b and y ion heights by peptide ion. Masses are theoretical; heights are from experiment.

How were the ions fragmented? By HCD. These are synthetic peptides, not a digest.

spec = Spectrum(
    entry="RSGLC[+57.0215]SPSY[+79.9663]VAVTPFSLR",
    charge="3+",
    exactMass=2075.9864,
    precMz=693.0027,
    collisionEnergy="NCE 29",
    mz_values=np.array([175.119, 310.182, 331.158, 360.706, 375.235, 379.684, 414.246, 522.303, 544.715, 574.277, 594.249, 619.356, 629.768, 661.309, 708.850, 720.404, 729.826, 819.472, 845.393, 890.509, 989.578, 1088.423, 1187.491, 1232.608, 1258.529, 1357.597]),
    intensity_values=np.array([7, 27, 3, 9, 4, 6, 7, 9, 37, 15, 20, 100, 20, 50, 7, 81, 10, 73, 14, 59, 16, 33, 13, 3, 23, 5]),
    annotation=["y1", "y5^2+", "b6^2+", "y6^2+", "y3", "b7^2+", "b4", "y4", "b9^2+", "b5", "b10^2+", "y5", "b11^2+", "b6", "y12^2+", "y6", "b13^2+", "y7", "b8", "y8", "y9", "b9", "b10", "y10", "b11", "b12"]
)

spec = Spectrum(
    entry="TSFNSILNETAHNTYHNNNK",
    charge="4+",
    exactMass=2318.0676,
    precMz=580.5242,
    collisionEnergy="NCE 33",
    mz_values=np.array([147.113, 189.087, 261.156, 375.199, 450.198, 489.242, 502.731, 537.230, 557.261, 571.260, 606.779, 626.300, 650.314, 657.303, 658.318, 721.824, 778.845, 789.364, 835.388, 890.411, 891.930, 935.446, 992.467, 1004.454, 1141.513, 1212.550, 1313.598]),
    intensity_values=np.array([17, 47, 11, 13, 3, 20, 4, 13, 10, 30, 15, 28, 5, 35, 4, 25, 81, 13, 100, 14, 18, 25, 13, 27, 18, 8, 4]),
    annotation=["y1", "b2", "y2", "y3", "b4", "y4", "y8^2+", "b5", "y14^3+", "y9^2+", "y10^2+", "y5", "b6", "y11^2+", "b12^2+", "y12^2+", "y13^2+", "y6", "y14^2+", "y7", "y15^2+", "y16^2+", "y17^2+", "y8", "y9", "y10", "y11"]
)

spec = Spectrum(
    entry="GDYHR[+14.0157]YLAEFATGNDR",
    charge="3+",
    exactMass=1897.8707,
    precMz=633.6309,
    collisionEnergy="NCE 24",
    mz_values=np.array([175.119, 281.633, 290.146, 317.151, 322.151, 390.685, 403.683, 404.189, 455.207, 460.225, 461.210, 473.178, 495.743, 560.265, 562.258, 633.295, 633.799, 669.317, 713.857, 719.841, 748.352, 780.363, 782.387, 806.358, 862.887, 863.918, 909.406, 919.442, 980.443, 990.479, 1093.527, 1119.522]),
    intensity_values=np.array([6, 3, 1, 5, 1, 9, 9, 11, 4, 47, 39, 2, 44, 100, 77, 75, 77, 66, 9, 21, 1, 41, 11, 3, 4, 5, 19, 6, 24, 11, 1, 15]),
    annotation=["y1", "y5^2+", "y2", "y6^2+", "b5^2+", "y7^2+", "b6^2+", "y3", "y8^2+", "b7^2+", "y4", "b4", "b8^2+", "b9^2+", "y5", "y6", "b10^2+", "b11^2+", "y12^2+", "b12^2+", "b13^2+", "y7", "y13^2+", "b6", "b15^2+", "y14^2+", "y8", "b7", "y9", "b8", "y10", "b9"]
)

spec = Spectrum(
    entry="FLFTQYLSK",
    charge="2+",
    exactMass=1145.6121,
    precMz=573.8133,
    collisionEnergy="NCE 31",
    mz_values=np.array([147.113, 234.145, 261.160, 347.229, 370.203, 408.228, 443.737, 509.276, 510.292, 638.351, 739.398, 886.467, 999.551]),
    intensity_values=np.array([13, 10, 37, 7, 2, 2, 2, 1, 10, 11, 31, 100, 11]),
    annotation=["y1", "y2", "b2", "y3", "y6^2+", "b3", "y7^2+", "b4", "y4", "y5", "y6", "y7", "y8"]
)

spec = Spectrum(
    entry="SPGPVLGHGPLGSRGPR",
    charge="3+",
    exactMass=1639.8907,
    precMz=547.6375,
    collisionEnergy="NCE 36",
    mz_values=np.array([175.119, 185.092, 242.114, 272.172, 329.193, 420.246, 438.235, 448.757, 517.286, 545.797, 572.326, 602.339, 651.873, 656.860, 700.399, 728.910, 777.437, 839.485, 896.506]),
    intensity_values=np.array([5, 15, 7, 5, 4, 5, 2, 21, 25, 90, 4, 85, 29, 1, 47, 100, 2, 2, 6]),
    annotation=["y1", "b2", "b3", "y2", "y3", "y8^2+", "b5", "y9^2+", "y10^2+", "y11^2+", "y5", "y12^2+", "y13^2+", "b14^2+", "y14^2+", "y15^2+", "y16^2+", "y8", "y9"]
)

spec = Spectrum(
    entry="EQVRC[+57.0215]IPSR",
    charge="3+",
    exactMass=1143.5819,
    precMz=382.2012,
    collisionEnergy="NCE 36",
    mz_values=np.array([175.119, 180.106, 262.151, 359.204, 394.713, 444.248, 472.288, 508.277, 513.278, 632.318, 673.309]),
    intensity_values=np.array([48, 6, 17, 100, 8, 12, 5, 3, 7, 9, 1]),
    annotation=["y1", "y3^2+", "y2", "y3", "y6^2+", "y7^2+", "y4", "y8^2+", "b4", "y5", "b5"]
)

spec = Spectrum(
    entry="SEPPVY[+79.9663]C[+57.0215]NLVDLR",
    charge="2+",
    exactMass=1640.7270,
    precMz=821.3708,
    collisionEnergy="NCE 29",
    mz_values=np.array([175.119, 217.082, 288.203, 403.230, 664.807, 713.333, 889.456, 1132.486, 1231.554, 1328.607, 1425.660]),
    intensity_values=np.array([1, 1, 11, 1, 8, 100, 1, 2, 1, 4, 1]),
    annotation=["y1", "b2", "y2", "y3", "y10^2+", "y11^2+", "y7", "y8", "y9", "y10", "y11"]
)